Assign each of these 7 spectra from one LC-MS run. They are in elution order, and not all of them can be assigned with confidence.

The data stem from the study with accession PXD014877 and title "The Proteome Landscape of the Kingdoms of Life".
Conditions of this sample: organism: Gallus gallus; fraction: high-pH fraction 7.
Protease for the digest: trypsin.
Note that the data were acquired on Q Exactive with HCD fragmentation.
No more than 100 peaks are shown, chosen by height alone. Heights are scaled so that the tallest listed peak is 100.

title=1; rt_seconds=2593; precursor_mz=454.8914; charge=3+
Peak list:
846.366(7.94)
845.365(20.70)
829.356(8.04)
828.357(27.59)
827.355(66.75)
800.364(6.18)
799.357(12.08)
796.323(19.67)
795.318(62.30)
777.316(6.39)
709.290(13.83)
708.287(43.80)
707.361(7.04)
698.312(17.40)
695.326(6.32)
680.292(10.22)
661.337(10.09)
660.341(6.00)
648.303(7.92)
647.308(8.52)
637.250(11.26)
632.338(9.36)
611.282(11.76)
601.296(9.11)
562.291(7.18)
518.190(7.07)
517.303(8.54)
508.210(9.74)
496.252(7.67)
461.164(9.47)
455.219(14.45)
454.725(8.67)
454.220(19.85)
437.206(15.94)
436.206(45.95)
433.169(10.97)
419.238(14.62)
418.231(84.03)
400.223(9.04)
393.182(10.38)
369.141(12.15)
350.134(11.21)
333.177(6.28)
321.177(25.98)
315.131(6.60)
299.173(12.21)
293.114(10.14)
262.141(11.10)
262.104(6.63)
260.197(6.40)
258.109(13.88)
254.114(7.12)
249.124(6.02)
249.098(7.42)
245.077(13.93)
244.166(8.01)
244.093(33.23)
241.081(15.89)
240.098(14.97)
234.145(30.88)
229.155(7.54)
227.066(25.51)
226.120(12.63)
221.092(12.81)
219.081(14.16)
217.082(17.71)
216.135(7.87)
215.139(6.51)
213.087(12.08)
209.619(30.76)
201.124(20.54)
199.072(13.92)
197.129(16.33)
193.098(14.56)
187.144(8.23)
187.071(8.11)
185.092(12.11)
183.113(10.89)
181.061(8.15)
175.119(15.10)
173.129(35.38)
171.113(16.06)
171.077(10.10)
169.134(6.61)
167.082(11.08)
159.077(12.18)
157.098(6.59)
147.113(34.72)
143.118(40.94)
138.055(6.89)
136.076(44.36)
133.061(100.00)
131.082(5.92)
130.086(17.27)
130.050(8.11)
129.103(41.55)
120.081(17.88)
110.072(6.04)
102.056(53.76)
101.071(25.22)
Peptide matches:
1. EDLRDSEVPSSK picked at isotope +1 [0.99]
Molecular formula: C55H92N16O24
Calculated mass: 1360.6470 Da
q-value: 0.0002
What each peak is:
- a1, 102.056
- y1-H2O, 129.103
- y1-NH3, 130.086
- y1, 147.113
- y4 2+, 209.619
- y2-H2O, 216.135
- a2, 217.082
- b2-H2O, 227.066
- y2, 234.145
- b2, 245.077
- b4-NH3 2+, 249.124
- y3, 321.177
- y4-H2O, 400.223
- y4, 418.231
- y4 13C, 419.238
- b4-H2O, 496.252
- y5, 517.303
- b5-H2O, 611.282
- b6-H2O, 698.312
- b7-H2O, 827.355
- b7-H2O 13C, 828.357
- b7-H2O 13C2, 829.356
- b7, 845.365
- b7 13C, 846.366

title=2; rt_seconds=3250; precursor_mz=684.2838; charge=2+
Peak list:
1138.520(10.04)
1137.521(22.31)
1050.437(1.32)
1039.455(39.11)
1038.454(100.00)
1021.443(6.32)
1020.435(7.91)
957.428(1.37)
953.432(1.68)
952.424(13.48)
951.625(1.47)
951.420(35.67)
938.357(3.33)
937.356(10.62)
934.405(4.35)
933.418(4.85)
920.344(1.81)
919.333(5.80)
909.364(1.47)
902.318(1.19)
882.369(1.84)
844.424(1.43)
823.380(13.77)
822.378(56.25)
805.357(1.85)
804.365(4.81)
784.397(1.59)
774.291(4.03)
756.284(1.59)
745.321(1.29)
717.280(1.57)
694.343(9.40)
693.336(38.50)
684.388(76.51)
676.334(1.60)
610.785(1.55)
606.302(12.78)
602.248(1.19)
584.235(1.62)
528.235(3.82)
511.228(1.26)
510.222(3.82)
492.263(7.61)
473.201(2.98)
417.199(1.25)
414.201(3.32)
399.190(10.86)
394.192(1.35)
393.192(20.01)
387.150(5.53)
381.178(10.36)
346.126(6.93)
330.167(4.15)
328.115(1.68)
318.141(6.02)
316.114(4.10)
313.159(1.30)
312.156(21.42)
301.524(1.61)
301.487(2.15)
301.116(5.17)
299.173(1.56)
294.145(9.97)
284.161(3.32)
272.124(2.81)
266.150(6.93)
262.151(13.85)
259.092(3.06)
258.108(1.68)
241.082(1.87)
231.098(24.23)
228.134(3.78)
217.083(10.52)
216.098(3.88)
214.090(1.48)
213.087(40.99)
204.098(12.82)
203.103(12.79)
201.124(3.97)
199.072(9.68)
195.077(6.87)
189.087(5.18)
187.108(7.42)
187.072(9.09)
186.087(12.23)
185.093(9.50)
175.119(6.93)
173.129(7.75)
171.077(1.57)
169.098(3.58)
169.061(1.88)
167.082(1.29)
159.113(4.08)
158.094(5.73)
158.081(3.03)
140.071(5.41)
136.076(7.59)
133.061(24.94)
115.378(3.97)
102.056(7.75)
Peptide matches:
1. AGSQEEDGYINAN [0.90]
Molecular formula: C55H82N16O25
Calculated mass: 1366.5637 Da
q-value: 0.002
What each peak is:
- Imm-E, 102.056
- y1, 133.061
- Imm-Y, 136.076
- y2-H2O, 186.087
- y2-NH3, 187.072
- y2, 204.098
- b3, 216.098
- y3-NH3, 301.116
- y3, 318.141
- y4-NH3, 414.201
- b5, 473.201
- b6-H2O, 584.235
- b6, 602.248
- b8-H2O, 756.284
- b8, 774.291
- a9, 909.364
- b9, 937.356
- b9 13C, 938.357
- b10, 1050.437

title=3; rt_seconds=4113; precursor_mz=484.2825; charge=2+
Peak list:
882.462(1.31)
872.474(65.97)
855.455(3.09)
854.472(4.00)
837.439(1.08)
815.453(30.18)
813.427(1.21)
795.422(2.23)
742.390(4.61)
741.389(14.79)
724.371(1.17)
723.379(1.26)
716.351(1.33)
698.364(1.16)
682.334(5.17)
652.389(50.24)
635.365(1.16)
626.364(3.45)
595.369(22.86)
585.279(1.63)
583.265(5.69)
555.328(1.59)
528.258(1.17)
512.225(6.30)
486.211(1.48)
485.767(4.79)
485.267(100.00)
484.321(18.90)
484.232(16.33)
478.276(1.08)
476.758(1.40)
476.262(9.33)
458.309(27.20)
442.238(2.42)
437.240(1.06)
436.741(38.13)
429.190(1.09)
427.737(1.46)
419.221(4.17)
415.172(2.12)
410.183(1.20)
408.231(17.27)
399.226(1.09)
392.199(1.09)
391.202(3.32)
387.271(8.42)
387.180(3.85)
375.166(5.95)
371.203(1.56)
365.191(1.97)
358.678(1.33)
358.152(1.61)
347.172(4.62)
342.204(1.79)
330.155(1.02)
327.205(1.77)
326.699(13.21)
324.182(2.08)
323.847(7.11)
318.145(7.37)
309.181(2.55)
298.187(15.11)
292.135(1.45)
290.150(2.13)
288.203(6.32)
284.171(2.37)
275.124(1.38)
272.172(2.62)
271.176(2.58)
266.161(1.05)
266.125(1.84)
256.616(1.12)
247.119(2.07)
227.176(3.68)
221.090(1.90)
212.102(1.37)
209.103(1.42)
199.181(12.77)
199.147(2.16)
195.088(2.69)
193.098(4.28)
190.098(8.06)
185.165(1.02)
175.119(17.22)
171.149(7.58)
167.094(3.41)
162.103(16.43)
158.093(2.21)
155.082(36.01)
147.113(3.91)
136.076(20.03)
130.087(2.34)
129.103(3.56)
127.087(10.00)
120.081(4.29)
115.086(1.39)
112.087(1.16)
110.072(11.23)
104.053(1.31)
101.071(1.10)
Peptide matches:
1. LLDALASHK [0.90]
Molecular formula: C43H74N12O13
Calculated mass: 966.5498 Da
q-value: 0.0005
What each peak is:
- Imm-H, 110.072
- y1-H2O, 129.103
- y1-NH3, 130.087
- y1, 147.113
- a2, 199.181
- b2, 227.176
- y2-H2O, 266.161
- y2, 284.171
- b3, 342.204
- y3, 371.203
- y8-NH3 2+, 419.221
- y8 2+, 427.737
- y4, 442.238
- y5, 555.328
- y6, 626.364
- y7-H2O, 723.379
- y7-NH3, 724.371
- y7, 741.389
- y7 13C, 742.390
- y8-NH3, 837.439
- y8, 854.472

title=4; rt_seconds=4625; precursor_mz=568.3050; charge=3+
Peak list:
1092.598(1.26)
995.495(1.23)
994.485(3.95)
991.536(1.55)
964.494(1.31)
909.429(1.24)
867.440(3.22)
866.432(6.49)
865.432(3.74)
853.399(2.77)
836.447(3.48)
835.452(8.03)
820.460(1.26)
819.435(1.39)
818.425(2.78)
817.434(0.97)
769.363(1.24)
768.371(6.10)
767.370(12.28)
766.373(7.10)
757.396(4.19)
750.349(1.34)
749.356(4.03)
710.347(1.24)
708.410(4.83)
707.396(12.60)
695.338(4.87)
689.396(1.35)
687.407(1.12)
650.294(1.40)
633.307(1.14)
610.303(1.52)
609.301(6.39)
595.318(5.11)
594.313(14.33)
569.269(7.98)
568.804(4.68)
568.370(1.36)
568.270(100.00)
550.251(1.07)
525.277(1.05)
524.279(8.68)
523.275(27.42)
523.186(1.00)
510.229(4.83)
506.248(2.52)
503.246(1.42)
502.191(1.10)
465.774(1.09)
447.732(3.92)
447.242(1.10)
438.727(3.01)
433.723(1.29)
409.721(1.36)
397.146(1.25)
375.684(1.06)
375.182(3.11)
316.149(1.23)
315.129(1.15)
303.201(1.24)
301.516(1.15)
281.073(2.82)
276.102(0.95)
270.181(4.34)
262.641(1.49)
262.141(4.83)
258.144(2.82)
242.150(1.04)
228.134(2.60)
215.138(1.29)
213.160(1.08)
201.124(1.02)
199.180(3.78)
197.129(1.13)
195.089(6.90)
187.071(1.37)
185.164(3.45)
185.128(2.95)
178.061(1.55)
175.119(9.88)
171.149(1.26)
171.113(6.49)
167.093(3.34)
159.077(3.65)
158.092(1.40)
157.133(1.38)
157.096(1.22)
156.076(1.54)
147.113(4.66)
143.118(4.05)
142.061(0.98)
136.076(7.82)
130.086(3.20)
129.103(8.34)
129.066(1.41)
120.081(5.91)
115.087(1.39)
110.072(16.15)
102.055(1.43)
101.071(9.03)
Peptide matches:
1. GHSDLVTGVQLAPHNR picked at isotope +2 [0.90]
Molecular formula: C72H117N25O23
Calculated mass: 1699.8754 Da
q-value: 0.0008
What each peak is:
- Imm-Q, 101.071
- Imm-H, 110.072
- internal-GV-CO, 129.103
- internal-GV, 157.096
- internal-LA-CO, 157.133
- y1-NH3, 158.092
- internal-TG, 159.077
- a2, 167.093
- y1, 175.119
- internal-LA, 185.128
- internal-LV-CO, 185.164
- b2, 195.089
- internal-VT, 201.124
- internal-LV, 213.160
- internal-VQ, 228.134
- internal-QL, 242.150
- internal-VTG, 258.144
- y4 2+, 262.141
- y4 2+ 13C, 262.641
- internal-SDL, 316.149
- b8-H2O 2+, 375.182
- b8-H2O 2+ 13C, 375.684
- b4, 397.146
- y7-NH3 2+, 409.721
- b9 2+, 433.723
- y4-NH3, 506.248
- b5, 510.229
- y4, 523.275
- y4 13C, 524.279
- y5, 594.313
- y5 13C, 595.318
- b6, 609.301
- b6 13C, 610.303
- y6, 707.396
- b7, 710.347
- b8-H2O, 749.356
- b8, 767.370
- b8 13C, 768.371
- y7-NH3, 818.425
- y7-NH3 13C, 819.435
- y7, 835.452
- b9, 866.432
- b9 13C, 867.440
- y9, 991.536
- b10, 994.485
- b10 13C, 995.495
- y10, 1092.598

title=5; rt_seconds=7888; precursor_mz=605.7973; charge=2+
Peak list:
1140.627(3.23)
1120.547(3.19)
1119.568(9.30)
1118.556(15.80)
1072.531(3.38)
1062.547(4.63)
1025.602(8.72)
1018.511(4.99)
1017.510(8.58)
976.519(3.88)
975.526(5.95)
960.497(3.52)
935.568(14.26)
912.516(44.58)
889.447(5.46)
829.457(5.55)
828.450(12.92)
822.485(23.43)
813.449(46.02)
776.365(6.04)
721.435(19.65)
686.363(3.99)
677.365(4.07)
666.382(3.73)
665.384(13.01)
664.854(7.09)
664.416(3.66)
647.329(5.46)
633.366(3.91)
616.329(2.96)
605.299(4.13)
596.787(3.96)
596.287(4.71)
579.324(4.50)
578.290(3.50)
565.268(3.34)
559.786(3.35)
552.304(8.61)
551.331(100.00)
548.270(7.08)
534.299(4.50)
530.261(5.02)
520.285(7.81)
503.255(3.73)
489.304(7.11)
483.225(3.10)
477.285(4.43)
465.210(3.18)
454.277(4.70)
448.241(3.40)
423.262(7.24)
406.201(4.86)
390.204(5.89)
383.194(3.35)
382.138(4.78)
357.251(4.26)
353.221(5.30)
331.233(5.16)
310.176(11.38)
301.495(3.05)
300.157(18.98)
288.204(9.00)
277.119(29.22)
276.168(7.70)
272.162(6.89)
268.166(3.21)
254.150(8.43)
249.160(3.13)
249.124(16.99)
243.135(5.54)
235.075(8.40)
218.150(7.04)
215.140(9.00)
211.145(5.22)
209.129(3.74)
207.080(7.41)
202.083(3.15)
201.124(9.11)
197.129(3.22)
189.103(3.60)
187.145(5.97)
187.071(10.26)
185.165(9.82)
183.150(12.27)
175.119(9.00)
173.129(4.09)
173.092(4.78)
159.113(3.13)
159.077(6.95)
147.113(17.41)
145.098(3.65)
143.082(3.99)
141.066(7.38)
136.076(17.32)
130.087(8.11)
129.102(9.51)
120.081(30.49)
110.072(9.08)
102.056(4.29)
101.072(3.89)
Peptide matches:
1. M[Oxidation]SFYIELYK picked at isotope +1 [0.99]
Molecular formula: C58H84N10O16S
Calculated mass: 1208.5787 Da
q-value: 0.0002
What each peak is:
- Imm-E, 102.056
- Imm-F, 120.081
- y1-H2O, 129.102
- y1-NH3, 130.087
- Imm-Y, 136.076
- y1, 147.113
- a2, 207.080
- b2, 235.075
- y2, 310.176
- y3, 423.262
- y4-H2O, 534.299
- y4, 552.304
- precursor-H2O 2+, 596.287
- precursor-H2O 2+ 13C, 596.787
- precursor 2+, 605.299
- y5, 665.384
- y5 13C, 666.382
- y6, 828.450
- y6 13C, 829.457
- y7, 975.526
- y8, 1062.547

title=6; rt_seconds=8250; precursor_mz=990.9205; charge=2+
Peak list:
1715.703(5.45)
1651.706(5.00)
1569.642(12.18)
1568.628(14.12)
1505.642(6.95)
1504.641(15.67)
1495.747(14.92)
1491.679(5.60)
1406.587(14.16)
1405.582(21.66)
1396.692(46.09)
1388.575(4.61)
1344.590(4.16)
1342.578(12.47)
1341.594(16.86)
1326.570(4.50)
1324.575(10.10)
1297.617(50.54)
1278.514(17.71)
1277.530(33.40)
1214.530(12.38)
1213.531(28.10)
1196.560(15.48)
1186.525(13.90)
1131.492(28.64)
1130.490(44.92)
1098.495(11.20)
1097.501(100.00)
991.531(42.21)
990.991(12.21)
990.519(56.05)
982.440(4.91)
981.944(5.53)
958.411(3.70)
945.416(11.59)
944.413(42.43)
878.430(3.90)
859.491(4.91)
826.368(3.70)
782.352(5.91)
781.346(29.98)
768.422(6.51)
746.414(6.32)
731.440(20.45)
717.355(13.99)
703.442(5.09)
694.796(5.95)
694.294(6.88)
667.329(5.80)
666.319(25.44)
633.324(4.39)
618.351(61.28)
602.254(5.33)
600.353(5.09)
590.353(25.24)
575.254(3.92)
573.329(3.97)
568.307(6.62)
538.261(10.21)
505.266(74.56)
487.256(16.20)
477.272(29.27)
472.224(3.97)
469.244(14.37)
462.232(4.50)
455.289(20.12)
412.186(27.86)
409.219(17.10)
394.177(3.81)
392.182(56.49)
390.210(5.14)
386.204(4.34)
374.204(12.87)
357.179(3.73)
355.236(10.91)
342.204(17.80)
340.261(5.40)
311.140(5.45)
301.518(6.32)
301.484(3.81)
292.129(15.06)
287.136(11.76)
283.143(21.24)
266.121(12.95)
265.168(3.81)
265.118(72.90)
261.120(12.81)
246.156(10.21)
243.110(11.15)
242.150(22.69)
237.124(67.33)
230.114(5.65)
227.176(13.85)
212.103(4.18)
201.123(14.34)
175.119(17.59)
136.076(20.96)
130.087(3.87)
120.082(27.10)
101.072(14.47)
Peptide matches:
1. TYFYQM[Oxidation]WYDQEYAR picked at isotope +1 [0.99]
Molecular formula: C93H118N20O27S
Calculated mass: 1978.8196 Da
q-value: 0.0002
What each peak is:
- Imm-Q, 101.072
- Imm-F, 120.082
- Imm-Y, 136.076
- y1, 175.119
- a2, 237.124
- y2, 246.156
- b2, 265.118
- b2 13C, 266.121
- b3-H2O, 394.177
- y3, 409.219
- b3, 412.186
- y4, 538.261
- b4, 575.254
- y5, 666.319
- y10-H2O 2+, 694.294
- y10-H2O 2+ 13C, 694.796
- y6, 781.346
- y6 13C, 782.352
- y7, 944.413
- y7 13C, 945.416
- y8, 1130.490
- y8 13C, 1131.492
- y9-CH4SO, 1213.531
- y9-CH4SO 13C, 1214.530
- y9, 1277.530
- y10-CH4SO, 1341.594
- y10-NH3, 1388.575
- y10, 1405.582
- y10 13C, 1406.587
- y11-CH4SO, 1504.641
- y11-CH4SO 13C, 1505.642
- y11, 1568.628
- y11 13C, 1569.642
- y12-CH4SO, 1651.706
- y12, 1715.703

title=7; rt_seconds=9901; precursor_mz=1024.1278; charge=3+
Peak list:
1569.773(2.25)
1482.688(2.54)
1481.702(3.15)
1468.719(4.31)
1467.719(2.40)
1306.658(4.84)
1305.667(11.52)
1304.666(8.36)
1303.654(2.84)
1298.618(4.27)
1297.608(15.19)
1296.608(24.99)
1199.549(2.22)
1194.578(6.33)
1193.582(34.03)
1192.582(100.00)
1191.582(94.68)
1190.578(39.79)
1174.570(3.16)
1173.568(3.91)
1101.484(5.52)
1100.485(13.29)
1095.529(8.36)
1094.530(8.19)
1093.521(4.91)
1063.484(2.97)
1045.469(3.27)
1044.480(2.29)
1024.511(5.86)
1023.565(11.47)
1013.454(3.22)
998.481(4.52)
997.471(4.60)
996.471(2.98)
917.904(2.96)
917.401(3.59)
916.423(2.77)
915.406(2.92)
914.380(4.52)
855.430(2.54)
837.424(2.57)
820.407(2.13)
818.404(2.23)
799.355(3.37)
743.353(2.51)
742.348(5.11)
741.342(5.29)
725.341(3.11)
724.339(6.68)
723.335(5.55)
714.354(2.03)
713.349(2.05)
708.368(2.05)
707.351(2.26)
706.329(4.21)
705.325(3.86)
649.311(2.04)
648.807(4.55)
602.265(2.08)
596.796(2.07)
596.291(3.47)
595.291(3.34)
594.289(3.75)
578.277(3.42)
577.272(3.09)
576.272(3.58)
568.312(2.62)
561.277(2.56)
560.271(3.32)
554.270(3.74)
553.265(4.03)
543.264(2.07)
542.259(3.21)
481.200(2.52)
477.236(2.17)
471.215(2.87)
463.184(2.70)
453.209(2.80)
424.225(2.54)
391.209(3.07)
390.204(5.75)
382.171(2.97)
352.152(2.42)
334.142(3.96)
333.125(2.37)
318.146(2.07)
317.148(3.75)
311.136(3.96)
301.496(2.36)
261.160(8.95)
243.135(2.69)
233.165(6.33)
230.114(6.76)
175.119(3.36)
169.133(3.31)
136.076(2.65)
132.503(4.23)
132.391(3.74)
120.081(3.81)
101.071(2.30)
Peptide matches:
1. EAQAAMEGLNGQDLM[Oxidation]GQPISVDW[Dioxidation]C[Carbamidomethyl]FVR [0.25]
2. EAQAAM[Oxidation]EGLNGQDLMGQPISVDW[Dioxidation]C[Carbamidomethyl]FVR [0.15]
3. something else [0.60]
What each peak is for the first candidate:
- Imm-Q, 101.071
- Imm-F, 120.081
- y1, 175.119
- b3-H2O, 311.136
- b4-H2O, 382.171
- b5-H2O, 453.209
- b6, 602.265
- y5, 799.355
- y6, 914.380
- y7, 1013.454
- y8, 1100.485
- y8 13C, 1101.484